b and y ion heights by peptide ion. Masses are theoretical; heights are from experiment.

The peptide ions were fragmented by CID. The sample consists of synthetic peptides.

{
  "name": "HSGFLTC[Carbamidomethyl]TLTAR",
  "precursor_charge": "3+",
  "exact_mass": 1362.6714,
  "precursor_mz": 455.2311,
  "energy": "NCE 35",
  "peakList": [[174.106,1,"y3^2"],[175.119,9,"y1"],[215.098,4,"b4^2"],[225.098,3,"b2"],[230.648,4,"y4^2"],[246.156,11,"y2"],[271.640,1,"b5^2"],[281.171,7,"y5^2"],[282.120,2,"b3"],[322.164,48,"b6^2"],[347.204,83,"y3"],[361.187,39,"y6^2"],[402.179,18,"b7^2"],[411.711,40,"y7^2"],[429.188,25,"b4"],[460.288,21,"y4"],[468.253,100,"y8^2"],[509.245,96,"b9^2"],[542.272,29,"b5"],[559.769,54,"b10^2"],[561.336,55,"y5"],[570.298,2,"y10^2"],[595.287,5,"b11^2"],[643.320,24,"b6"],[721.366,20,"y6"],[803.350,9,"b7"],[822.414,1,"y7"],[904.398,6,"b8"],[1017.482,1,"b9"]]
}

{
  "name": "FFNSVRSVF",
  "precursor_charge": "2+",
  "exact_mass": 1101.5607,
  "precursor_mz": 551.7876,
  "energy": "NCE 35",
  "peakList": [[166.086,20,"y1"],[254.648,1,"y4^2"],[265.155,5,"y2"],[295.144,42,"b2"],[304.182,1,"y5^2"],[352.187,3,"y3"],[376.198,3,"b6^2"],[404.719,7,"y7^2"],[409.187,14,"b3"],[419.714,5,"b7^2"],[469.248,84,"b8^2"],[478.253,26,"y8^2"],[496.219,10,"b4"],[508.288,44,"y4"],[595.287,4,"b5"],[607.356,25,"y5"],[694.388,30,"y6"],[751.389,14,"b6"],[808.431,100,"y7"],[838.421,12,"b7"],[937.489,63,"b8"],[955.500,4,"y8"]]
}

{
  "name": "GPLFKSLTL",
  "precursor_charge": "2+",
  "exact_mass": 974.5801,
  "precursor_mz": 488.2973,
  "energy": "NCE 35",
  "peakList": [[155.081,15,"b2"],[233.150,31,"y2"],[268.166,26,"b3"],[272.168,1,"b5^2"],[281.184,1,"y5^2"],[346.234,1,"y3"],[354.718,1,"y6^2"],[372.226,1,"b7^2"],[411.260,17,"y7^2"],[415.234,27,"b4"],[422.750,15,"b8^2"],[433.266,5,"y4"],[459.787,15,"y8^2"],[543.329,13,"b5"],[561.361,47,"y5"],[630.361,3,"b6"],[708.429,100,"y6"],[743.445,38,"b7"],[821.513,40,"y7"],[844.493,59,"b8"],[918.566,1,"y8"]]
}

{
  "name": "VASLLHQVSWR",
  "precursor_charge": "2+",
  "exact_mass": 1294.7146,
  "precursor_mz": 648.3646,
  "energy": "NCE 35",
  "peakList": [[258.145,5,"b3"],[311.190,1,"b6^2"],[338.182,1,"y5^2"],[361.198,7,"y2"],[371.229,4,"b4"],[375.219,1,"b7^2"],[406.712,14,"y6^2"],[424.753,1,"b8^2"],[448.230,27,"y3"],[463.254,9,"y7^2"],[468.269,1,"b9^2"],[484.313,6,"b5"],[519.796,9,"y8^2"],[547.299,26,"y4"],[561.309,1,"b10^2"],[563.312,51,"y9^2"],[598.830,16,"y10^2"],[621.372,23,"b6"],[675.357,43,"y5"],[749.430,11,"b7"],[812.416,100,"y6"],[848.499,16,"b8"],[925.500,33,"y7"],[935.531,6,"b9"],[1038.584,3,"y8"],[1121.610,2,"b10"],[1125.616,6,"y9"],[1196.653,1,"y10"]]
}

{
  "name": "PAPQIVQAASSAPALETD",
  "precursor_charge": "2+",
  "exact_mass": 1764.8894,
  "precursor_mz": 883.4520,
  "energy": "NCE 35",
  "peakList": [[266.150,1,"b3"],[364.135,5,"y3"],[394.208,3,"b4"],[477.219,2,"y4"],[507.293,7,"b5"],[548.256,1,"y5"],[606.361,16,"b6"],[645.309,100,"y6"],[716.346,59,"y7"],[734.420,20,"b7"],[803.378,34,"y8"],[805.457,19,"b8"],[876.494,7,"b9"],[890.410,2,"y9"]]
}

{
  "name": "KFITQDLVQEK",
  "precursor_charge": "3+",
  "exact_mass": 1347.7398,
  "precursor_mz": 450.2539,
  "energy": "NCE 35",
  "peakList": [[147.113,2,"y1"],[195.131,1,"b3^2"],[202.611,1,"y3^2"],[245.655,1,"b4^2"],[252.145,5,"y4^2"],[276.155,5,"y2"],[276.171,5,"b2"],[308.687,11,"y5^2"],[309.684,6,"b5^2"],[366.200,8,"y6^2"],[367.198,20,"b6^2"],[389.255,13,"b3"],[404.214,36,"y3"],[423.740,71,"b7^2"],[430.230,8,"y7^2"],[473.274,15,"b8^2"],[480.753,8,"y8^2"],[490.302,8,"b4"],[503.282,100,"y4"],[537.295,5,"y9^2"],[537.303,5,"b9^2"],[601.824,4,"b10^2"],[610.830,1,"y10^2"],[616.366,13,"y5"],[618.361,7,"b5"],[731.393,25,"y6"],[733.388,36,"b6"],[846.472,8,"b7"],[859.452,1,"y7"],[945.540,1,"b8"],[960.500,1,"y8"],[1073.584,1,"y9"],[1073.599,1,"b9"]]
}

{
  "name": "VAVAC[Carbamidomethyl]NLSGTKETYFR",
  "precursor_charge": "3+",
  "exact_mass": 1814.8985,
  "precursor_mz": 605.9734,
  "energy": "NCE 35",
  "peakList": [[171.113,1,"b2"],[175.119,1,"y1"],[243.129,1,"y3^2"],[270.181,4,"b3"],[322.187,1,"y2"],[341.218,2,"b4"],[358.174,1,"y5^2"],[422.222,1,"y6^2"],[472.745,1,"y7^2"],[485.251,1,"y3"],[501.249,4,"b5"],[501.256,4,"y8^2"],[544.772,4,"y9^2"],[551.290,1,"b11^2"],[586.298,2,"y4"],[601.314,1,"y10^2"],[615.292,1,"b6"],[658.336,7,"y11^2"],[666.335,1,"b13^2"],[715.341,2,"y5"],[728.376,1,"b7"],[738.351,38,"y12^2"],[747.867,1,"b14^2"],[773.870,74,"y13^2"],[815.408,1,"b8"],[821.401,1,"b15^2"],[823.404,100,"y14^2"],[843.436,1,"y6"],[858.922,18,"y15^2"],[872.429,1,"b9"],[944.484,1,"y7"],[973.477,1,"b10"],[1001.505,1,"y8"],[1088.537,1,"y9"],[1101.572,1,"b11"],[1201.621,1,"y10"],[1315.664,1,"y11"]]
}

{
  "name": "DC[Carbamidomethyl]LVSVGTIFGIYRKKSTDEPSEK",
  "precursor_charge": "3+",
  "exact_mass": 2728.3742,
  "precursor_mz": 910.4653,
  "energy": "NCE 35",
  "peakList": [[276.065,19,"b2"],[276.155,19,"y2"],[295.145,1,"y5^2"],[363.187,6,"y3"],[389.149,65,"b3"],[403.182,2,"y7^2"],[446.698,1,"y8^2"],[460.240,53,"y4"],[488.217,24,"b4"],[575.249,18,"b5"],[589.283,60,"y5"],[652.844,4,"y11^2"],[674.318,6,"b6"],[704.310,21,"y6"],[731.339,5,"b7"],[734.376,32,"y12^2"],[790.918,9,"y13^2"],[791.408,9,"b14^2"],[805.357,19,"y7"],[819.428,69,"y14^2"],[832.387,17,"b8"],[855.456,12,"b15^2"],[892.389,60,"y8"],[892.963,57,"y15^2"],[945.471,4,"b9"],[1013.543,12,"b18^2"],[1020.484,31,"y9"],[1071.057,100,"b19^2"],[1092.539,2,"b10"],[1148.579,12,"y10"],[1149.561,4,"b11"],[1262.645,2,"b12"],[1292.142,33,"b23^2"],[1304.680,4,"y11"],[1467.744,8,"y12"],[1580.828,1,"y13"],[1709.904,2,"b15"]]
}

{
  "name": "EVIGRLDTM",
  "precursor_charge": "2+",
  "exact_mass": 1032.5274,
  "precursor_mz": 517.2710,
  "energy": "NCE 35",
  "peakList": [[150.058,9,"y1"],[229.118,26,"b2"],[251.106,33,"y2"],[278.166,1,"b5^2"],[318.163,1,"y5^2"],[334.708,1,"b6^2"],[342.202,6,"b3"],[346.673,1,"y6^2"],[366.133,11,"y3"],[392.222,1,"b7^2"],[399.224,1,"b4"],[403.215,100,"y7^2"],[442.745,14,"b8^2"],[452.750,5,"y8^2"],[479.217,8,"y4"],[555.325,4,"b5"],[635.318,6,"y5"],[668.409,10,"b6"],[692.340,85,"y6"],[783.436,12,"b7"],[805.424,65,"y7"],[884.484,18,"b8"],[904.492,1,"y8"]]
}